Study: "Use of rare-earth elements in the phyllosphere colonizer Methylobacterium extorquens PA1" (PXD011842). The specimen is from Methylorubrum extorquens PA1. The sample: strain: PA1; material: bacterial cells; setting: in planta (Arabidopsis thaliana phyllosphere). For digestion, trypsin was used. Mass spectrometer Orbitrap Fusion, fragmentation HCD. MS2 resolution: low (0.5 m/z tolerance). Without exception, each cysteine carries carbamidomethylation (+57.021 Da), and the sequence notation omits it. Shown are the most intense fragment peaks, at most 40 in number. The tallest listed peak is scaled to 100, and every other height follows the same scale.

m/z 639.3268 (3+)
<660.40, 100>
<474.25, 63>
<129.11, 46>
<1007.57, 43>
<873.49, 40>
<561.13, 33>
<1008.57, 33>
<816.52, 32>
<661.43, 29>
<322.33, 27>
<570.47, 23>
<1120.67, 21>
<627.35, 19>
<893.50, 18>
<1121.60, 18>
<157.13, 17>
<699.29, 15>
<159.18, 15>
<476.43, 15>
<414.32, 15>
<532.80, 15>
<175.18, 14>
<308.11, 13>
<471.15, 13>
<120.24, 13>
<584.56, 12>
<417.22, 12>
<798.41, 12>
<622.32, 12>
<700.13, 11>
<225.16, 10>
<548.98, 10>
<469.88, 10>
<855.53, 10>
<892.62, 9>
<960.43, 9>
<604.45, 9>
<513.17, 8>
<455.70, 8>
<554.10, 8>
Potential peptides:
#1 GIHYIDVGTSGGVWGLER, probability 99%
Mods: none; Calculated monoisotopic mass: 1914.9588 Da; Intensity explained: 53%; Backbone bonds with an ion: 12 of 17; Order not fixed by the main ion series: G1-H3, V7-G8, G12-V13, L16-E17
Assignments: 660.40 [y5]; 474.25 [y4]; 873.49 [y8]; 816.52 [y7]; 661.43 [y5 isotope]; 570.47 [b12-H2O++]; 157.13 [y1-H2O]; 699.29 [b6]; 159.18 [immonium W]; 175.18 [y1]; 308.11 [b3]; 471.15 [b4]; 584.56 [b5]; 417.22 [y3]; 798.41 [b7 or y7-H2O]; 469.88 [b9-H2O++]; 855.53 [b8]; 960.43 [y9]; 513.17 [b10-H2O++]